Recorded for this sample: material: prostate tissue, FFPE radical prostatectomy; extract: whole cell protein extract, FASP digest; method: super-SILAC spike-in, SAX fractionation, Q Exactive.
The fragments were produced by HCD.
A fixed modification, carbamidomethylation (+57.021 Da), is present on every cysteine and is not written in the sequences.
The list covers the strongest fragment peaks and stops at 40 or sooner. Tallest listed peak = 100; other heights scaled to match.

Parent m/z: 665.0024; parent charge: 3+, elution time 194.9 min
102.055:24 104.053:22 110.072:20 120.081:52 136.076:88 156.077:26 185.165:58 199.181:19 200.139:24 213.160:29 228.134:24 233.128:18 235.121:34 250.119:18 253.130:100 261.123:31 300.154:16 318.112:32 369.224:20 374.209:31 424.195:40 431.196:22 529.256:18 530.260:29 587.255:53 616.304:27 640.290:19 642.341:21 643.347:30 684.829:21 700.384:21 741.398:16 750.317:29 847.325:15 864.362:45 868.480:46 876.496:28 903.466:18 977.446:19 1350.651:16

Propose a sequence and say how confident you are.
VLDAMLPYLINYYGNPH
Est. probability: 99%
Other possibilities: none

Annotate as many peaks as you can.
104.053: imm. M, 110.072: imm. H, 136.076: imm. Y, 156.077: y1, 185.165: a2, 200.139: internal IN-CO, 213.160: b2, 228.134: internal IN, 233.128: internal PY-CO, 235.121: y2-H2O, 253.130: y2, 261.123: internal PY, 300.154: internal LDA, 318.112: internal DAM, 374.209: internal LPY, 424.195: y4, 431.196: internal LDAM, 530.260: b5, 587.255: y5, 643.347: b6, 750.317: y6, 847.325: y7-NH3, 864.362: y7, 903.466: b8, 977.446: y8, 1350.651: y11